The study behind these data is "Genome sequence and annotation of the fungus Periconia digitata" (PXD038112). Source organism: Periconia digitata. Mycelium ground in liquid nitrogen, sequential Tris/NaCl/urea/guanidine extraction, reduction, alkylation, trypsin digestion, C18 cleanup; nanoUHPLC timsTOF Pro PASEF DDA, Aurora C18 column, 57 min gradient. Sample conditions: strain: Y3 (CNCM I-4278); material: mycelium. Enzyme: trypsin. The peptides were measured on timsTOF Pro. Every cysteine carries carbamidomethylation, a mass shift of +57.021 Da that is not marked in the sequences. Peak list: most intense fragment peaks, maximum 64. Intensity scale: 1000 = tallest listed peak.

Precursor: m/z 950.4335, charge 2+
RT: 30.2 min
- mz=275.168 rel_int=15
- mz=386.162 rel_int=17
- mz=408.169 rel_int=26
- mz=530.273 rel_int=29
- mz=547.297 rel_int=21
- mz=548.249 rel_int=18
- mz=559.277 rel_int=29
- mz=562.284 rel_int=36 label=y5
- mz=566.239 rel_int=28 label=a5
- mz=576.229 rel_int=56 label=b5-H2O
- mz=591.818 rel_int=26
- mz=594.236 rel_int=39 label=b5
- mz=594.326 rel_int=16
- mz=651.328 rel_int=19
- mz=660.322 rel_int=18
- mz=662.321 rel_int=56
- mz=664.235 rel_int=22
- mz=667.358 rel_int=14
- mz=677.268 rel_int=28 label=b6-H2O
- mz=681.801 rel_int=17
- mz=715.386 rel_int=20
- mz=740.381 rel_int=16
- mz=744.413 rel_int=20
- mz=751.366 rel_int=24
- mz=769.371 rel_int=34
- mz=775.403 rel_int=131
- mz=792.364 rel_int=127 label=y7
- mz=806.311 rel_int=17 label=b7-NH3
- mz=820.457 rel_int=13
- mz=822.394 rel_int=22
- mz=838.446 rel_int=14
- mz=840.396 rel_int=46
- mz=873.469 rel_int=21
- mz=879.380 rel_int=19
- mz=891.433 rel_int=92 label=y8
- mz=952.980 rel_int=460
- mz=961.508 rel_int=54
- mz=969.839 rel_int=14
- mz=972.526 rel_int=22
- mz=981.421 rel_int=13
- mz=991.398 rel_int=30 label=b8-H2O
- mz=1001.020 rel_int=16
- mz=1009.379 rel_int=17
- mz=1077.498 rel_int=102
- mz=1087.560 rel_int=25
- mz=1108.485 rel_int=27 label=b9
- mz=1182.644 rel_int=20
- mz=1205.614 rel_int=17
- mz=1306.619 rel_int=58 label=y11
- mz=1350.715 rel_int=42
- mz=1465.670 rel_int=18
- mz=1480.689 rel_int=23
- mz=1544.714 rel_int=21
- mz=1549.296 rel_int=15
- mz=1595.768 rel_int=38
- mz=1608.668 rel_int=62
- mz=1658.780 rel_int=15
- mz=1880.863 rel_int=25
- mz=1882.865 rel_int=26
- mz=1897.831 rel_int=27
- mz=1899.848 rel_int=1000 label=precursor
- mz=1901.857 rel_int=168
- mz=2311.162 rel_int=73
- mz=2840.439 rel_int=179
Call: YEDSVTQWVTEGEQTK
ID confidence: highly likely, 90%
Close rivals: none found
Mods: none
Formula: C82H122N20O32
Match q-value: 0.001
Source protein: CRAL-TRIO domain-containing protein (PDIGIT_LOCUS11619, A0A9W4UM46)
Location: 516-531
Protein's organism: Periconia digitata
Observed mass: 1898.852 Da